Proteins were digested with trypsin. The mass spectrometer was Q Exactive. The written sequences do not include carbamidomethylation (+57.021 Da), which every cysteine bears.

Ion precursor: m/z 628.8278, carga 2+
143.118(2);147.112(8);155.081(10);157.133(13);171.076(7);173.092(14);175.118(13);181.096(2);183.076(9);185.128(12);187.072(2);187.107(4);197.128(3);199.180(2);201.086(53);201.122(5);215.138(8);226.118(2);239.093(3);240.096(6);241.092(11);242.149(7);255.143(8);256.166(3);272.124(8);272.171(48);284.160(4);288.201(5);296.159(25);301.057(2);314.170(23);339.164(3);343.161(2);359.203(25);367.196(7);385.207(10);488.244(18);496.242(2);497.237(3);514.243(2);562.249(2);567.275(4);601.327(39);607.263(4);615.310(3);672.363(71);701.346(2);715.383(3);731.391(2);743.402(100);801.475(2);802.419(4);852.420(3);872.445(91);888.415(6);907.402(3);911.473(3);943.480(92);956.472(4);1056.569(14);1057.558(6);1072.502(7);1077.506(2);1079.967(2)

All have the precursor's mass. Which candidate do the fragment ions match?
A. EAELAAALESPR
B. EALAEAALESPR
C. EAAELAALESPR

Option B. How many b and y ions does each candidate match? 10 for A, 13 for B and 11 for C.

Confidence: very strong
Marked peaks: 157.13 = internal AL-CO | 173.09 = a2 | 175.12 = y1 | 183.08 = b2-H2O | 185.13 = internal AL | 201.09 = b2 | 255.14 = y2-NH3 | 256.17 = internal ALA | 272.12 = internal AEA | 272.17 = y2 | 296.16 = b3-H2O | 314.17 = b3 | 343.16 = internal AEAA | 359.20 = y3 | 367.20 = b4-H2O | 385.21 = b4 | 488.24 = y4 | 496.24 = b5-H2O | 567.28 = b6-H2O | 601.33 = y5 | 672.36 = y6 | 743.40 = y7 | 872.45 = y8 | 943.48 = y9 | 1056.57 = y10